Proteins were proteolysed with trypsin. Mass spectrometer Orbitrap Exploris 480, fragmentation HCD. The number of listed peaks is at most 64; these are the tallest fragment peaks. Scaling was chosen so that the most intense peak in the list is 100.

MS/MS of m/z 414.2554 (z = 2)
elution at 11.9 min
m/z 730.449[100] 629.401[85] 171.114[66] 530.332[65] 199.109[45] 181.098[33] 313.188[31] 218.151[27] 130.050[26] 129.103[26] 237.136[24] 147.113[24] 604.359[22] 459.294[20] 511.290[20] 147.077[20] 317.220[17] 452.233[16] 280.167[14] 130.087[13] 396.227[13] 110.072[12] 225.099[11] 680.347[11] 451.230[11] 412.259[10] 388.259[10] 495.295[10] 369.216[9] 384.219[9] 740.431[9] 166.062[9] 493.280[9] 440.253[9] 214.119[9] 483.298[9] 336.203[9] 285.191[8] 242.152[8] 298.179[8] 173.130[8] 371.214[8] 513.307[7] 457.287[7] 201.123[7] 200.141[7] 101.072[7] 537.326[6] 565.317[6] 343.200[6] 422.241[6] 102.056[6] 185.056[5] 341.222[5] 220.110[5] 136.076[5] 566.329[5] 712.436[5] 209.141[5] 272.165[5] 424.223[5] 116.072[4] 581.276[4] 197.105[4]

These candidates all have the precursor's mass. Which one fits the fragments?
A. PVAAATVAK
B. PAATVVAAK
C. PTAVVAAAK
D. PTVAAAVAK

D. Series b and y, matched ions: 5 for A, 5 for B, 7 for C and 13 for D.

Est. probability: 0.99
Assigned peaks:
m/z 129.10: y1-H2O
m/z 130.09: y1-NH3
m/z 147.11: y1
m/z 171.11: a2
m/z 181.10: b2-H2O
m/z 199.11: b2
m/z 200.14: y2-H2O
m/z 201.12: y2-NH3
m/z 214.12: AAA internal
m/z 218.15: y2
m/z 242.15: VAA internal
m/z 280.17: b3-H2O
m/z 298.18: b3
m/z 313.19: VAAA internal
m/z 317.22: y3
m/z 341.22: a4
m/z 343.20: TVAA internal
m/z 369.22: b4
m/z 388.26: y4
m/z 412.26: a5
m/z 422.24: b5-H2O
m/z 440.25: b5
m/z 459.29: y5
m/z 483.30: a6
m/z 493.28: b6-H2O
m/z 511.29: b6
m/z 513.31: y6-NH3
m/z 530.33: y6
m/z 629.40: y7
m/z 712.44: y8-H2O
m/z 730.45: y8